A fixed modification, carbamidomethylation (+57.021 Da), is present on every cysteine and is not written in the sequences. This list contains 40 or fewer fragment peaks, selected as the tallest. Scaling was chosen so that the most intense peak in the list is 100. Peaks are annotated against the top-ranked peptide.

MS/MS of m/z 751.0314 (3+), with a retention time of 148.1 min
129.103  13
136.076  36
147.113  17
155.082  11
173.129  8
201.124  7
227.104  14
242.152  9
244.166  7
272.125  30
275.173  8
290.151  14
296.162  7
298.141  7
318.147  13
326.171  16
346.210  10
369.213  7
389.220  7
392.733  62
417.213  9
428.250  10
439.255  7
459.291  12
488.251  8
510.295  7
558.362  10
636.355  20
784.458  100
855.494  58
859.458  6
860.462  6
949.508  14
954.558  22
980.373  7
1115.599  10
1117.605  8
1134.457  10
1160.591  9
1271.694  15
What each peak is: 147.113 y1; 275.173 y2; 346.210 y3; 459.291 y4; 558.362 y5; 784.458 y7; 392.733 y7^2+; 855.494 y8; 428.250 y8^2+; 954.558 y9; 1271.694 y12; 636.355 y12^2+; 272.125 b3; 980.373 b10; 1134.457 b12; 129.103 y1-18; 155.082 PG internal; 227.104 PE internal; 298.141 APE internal; 318.147 VMS internal; 326.171 PEV internal; 417.213 PGYV internal; 439.255 PEVL internal; 488.251 PGYVA internal; 510.295 PEVLA internal; 136.076 imm Y
Rank 1: GDVMSTACGTPGYVAPEVLAQK
Match probability: 0.99
Next best: nothing close
Mods: only the fixed ones; Formula: C96H155N25O33S2; Monoisotopic mass: 2250.0661 Da; Share of listed intensity explained: 81%; Bond coverage: 11 of 21; From protein: Calcium/calmodulin-dependent protein kinase type 1D (CAMK1D, Q8IU85); Measured neutral mass: 2250.072 Da; Order not shown by the fragments: G1-V3, M4-T10, P11-G12, P16-E17

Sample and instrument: The sample was sourced from Homo sapiens. Sample details: material: colorectal tissue, microdissected cells (FFPE); clinical group: adenoma. Cleaved with trypsin. Fragmented by HCD.